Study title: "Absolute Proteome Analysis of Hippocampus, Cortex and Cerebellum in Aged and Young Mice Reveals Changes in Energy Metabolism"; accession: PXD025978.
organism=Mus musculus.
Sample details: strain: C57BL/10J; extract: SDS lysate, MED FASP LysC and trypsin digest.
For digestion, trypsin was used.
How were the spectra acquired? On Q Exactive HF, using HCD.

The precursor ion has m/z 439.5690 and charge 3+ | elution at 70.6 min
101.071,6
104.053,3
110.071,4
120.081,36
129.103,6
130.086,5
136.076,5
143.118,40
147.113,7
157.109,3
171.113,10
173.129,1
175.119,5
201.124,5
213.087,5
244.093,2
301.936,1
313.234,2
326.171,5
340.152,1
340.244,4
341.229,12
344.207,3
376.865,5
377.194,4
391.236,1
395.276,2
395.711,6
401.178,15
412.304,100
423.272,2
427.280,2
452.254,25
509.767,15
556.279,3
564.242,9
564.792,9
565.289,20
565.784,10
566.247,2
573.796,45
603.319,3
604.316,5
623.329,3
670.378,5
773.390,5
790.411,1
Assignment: AVQDLCGWRIR
How sure: very high, 99%
Mods: none
Precursor mass error: +2.5 ppm
Explained intensity: 44%
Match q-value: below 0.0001
Organism: Mus musculus
Explained peaks:
175.119: y1
344.207: y5++
790.411: y6
395.711: y6++
452.254: y7++
509.767: y8++
573.796: y9++
623.329: y10++
171.113: b2
157.109: y1-H2O
427.280: y3-NH3
670.378: y5-NH3
773.390: y6-NH3
564.792: y9-H2O++
565.289: y9-NH3++
143.118: a2
244.093: internal QD
101.071: Q immonium
Another precursor seems to contribute: REDYFPDLMK, 3+, precursor 438.54. Ions: y1 147.113, y3 391.236, b3 401.178, b4 564.242, y5 603.319